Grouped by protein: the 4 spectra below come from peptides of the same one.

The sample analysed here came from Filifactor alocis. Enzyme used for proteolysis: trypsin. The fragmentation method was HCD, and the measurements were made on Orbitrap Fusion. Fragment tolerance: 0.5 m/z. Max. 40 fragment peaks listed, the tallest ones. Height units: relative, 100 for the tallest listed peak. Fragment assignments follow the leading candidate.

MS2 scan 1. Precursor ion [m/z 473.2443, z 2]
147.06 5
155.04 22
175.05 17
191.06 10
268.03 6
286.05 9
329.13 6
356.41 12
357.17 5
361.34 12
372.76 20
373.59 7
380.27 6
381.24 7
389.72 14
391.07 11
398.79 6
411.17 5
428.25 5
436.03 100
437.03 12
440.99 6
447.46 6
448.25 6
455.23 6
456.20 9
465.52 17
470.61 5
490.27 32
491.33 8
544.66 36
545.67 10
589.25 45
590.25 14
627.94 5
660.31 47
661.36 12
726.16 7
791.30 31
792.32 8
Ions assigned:
  175.05 y1 +R
  391.07 y3 +TD
  490.27 y4 +V
  589.25 y5 +V
  660.31 y6 +A
  791.30 y7 +M
  155.04 b2 +GP
  286.05 b3 +M
  456.20 b5 +AV
  268.03 b3-H2O
  329.13 a4
  428.25 a5
  491.33 y4 iso1
  590.25 y5 iso1
  661.36 y6 iso1
  792.32 y7 iso1
Ranked matches:
#1 GPMAVVTDR (99%)

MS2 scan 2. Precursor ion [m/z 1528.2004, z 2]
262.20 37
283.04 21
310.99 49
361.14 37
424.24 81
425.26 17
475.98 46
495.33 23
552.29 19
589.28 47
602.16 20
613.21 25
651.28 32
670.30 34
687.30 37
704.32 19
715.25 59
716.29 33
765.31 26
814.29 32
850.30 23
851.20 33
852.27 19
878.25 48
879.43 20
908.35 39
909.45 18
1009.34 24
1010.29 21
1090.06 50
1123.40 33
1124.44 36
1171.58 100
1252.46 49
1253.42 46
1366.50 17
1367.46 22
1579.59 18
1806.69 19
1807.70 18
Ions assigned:
  262.20 y2 +SR
  361.14 y3 +V
  475.98 y4 +D
  589.28 y5 +I
  704.32 y6 +D
  851.20 y7 +F
  908.35 y8 +G
  1009.34 y9 +T
  1123.40 y10 +N
  1252.46 y11 +E
  1579.59 y14 +DVI
  310.99 b2 +M(ox)Y
  424.24 b3 +L
  552.29 b5 +AG
  715.25 b6 +Y
  878.25 b7 +Y
  283.04 a2
  850.30 a7
  425.26 b3 iso1
  716.29 b6 iso1
  852.27 y7 iso1
  879.43 b7 iso1
  909.45 y8 iso1
  1253.42 y11 iso1
Ranked matches:
#1 M(ox)YLAGYYPTSSPEDVIENTGFDIDVSR (99%)

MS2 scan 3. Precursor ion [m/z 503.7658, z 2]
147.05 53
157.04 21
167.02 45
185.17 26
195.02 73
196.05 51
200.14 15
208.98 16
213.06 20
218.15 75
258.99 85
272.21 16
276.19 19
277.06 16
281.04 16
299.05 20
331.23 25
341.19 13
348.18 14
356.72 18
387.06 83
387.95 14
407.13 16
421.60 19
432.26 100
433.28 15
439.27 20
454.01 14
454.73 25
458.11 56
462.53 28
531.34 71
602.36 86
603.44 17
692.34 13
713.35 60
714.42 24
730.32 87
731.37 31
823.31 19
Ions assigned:
  147.05 y1 +K
  218.15 y2 +A
  331.23 y3 +I
  432.26 y4 +T
  531.34 y5 +V
  602.36 y6 +A
  730.32 y7 +Q
  439.27 y8++ +M(ox)
  277.06 b2 +EM(ox)
  200.14 y2-H2O
  258.99 b2-H2O
  387.06 b3-H2O
  458.11 b4-H2O
  387.95 b3-H2O iso1
  433.28 y4 iso1
  603.44 y6 iso1
  731.37 y7 iso1
Ranked matches:
#1 EM(ox)QAVTIAK (99%)

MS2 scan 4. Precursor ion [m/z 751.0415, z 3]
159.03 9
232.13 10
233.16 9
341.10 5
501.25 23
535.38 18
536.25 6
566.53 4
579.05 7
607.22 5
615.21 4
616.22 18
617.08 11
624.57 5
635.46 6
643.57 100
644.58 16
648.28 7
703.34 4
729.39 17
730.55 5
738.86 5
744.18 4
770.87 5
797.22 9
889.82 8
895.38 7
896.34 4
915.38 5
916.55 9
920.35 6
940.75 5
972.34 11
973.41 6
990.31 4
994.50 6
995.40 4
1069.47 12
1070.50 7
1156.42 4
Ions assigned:
  232.13 y2 +GR
  501.25 y5 +GPD
  616.22 y6 +D
  729.39 y7 +I
  915.38 y8 +W
  972.34 y9 +G
  1069.47 y10 +P
  535.38 y10++
  1156.42 y11 +S
  895.38 b7
  994.50 b8 +V
  159.03 immonium W
  730.55 y7 iso1
  896.34 b7 iso1
  973.41 y9 iso1
  995.40 b8 iso1
  1070.50 y10 iso1
Ranked matches:
#1 FIDKIDYVTSPGWIDGPDGR (99%)

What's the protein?
Glutaconate CoA-transferase subunit B (gctB, D6GTN2).

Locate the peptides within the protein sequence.
EMQAVTIAK (11-19), FIDKIDYVTSPGWIDGPDGR (158-177), GPMAVVTDR (187-195), MYLAGYYPTSSPEDVIENTGFDIDVSR (207-233).

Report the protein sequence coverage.
Residue count: 65 covered of 265 total (25%).